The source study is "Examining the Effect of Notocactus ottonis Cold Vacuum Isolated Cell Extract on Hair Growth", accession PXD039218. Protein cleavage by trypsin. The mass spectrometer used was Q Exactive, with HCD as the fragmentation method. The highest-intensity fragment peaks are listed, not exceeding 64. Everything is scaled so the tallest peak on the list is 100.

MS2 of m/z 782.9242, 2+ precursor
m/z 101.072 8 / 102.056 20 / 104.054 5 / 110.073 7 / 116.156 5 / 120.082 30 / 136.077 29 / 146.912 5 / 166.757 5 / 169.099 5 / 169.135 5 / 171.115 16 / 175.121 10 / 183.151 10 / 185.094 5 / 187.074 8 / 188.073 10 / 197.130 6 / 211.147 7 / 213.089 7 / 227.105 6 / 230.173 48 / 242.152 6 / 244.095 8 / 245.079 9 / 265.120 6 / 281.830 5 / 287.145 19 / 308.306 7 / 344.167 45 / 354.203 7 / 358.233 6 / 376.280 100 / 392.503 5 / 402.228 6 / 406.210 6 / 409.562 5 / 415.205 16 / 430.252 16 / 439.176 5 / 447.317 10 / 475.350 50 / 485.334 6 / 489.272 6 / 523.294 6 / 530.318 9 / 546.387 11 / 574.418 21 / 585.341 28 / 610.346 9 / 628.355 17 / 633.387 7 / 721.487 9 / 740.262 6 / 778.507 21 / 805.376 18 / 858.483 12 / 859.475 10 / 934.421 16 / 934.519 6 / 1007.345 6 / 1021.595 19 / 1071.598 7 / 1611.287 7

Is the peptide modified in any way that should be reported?
Modified: yes (acetylation on the N-terminus and a TMT 6/10/11-plex tag on K13).

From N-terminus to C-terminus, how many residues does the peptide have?
It contains 13 residues.

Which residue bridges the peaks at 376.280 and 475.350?
Taking the difference yields 99.070, in agreement with valine (V), residue mass 99.068.

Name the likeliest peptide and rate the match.
1) [Acetyl]-MLGAEGGEGFVVK[TMT6plex] (confident, 99%)

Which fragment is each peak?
[(102.06, "immonium E"), (104.05, "immonium M"), (120.08, "immonium F"), (230.17, "whole tag"), (242.15, "int. LGA"), (244.10, "int. EGG"), (287.15, "b_2"), (344.17, "b_3"), (376.28, "y_1"), (415.21, "b_4"), (475.35, "y_2"), (574.42, "y_3"), (721.49, "y_4"), (778.51, "y_5"), (1021.60, "y_8")]

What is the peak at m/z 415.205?
m/z 415.205 is due to b_4, that is, the first 4 residues (MLGA), charge 1+.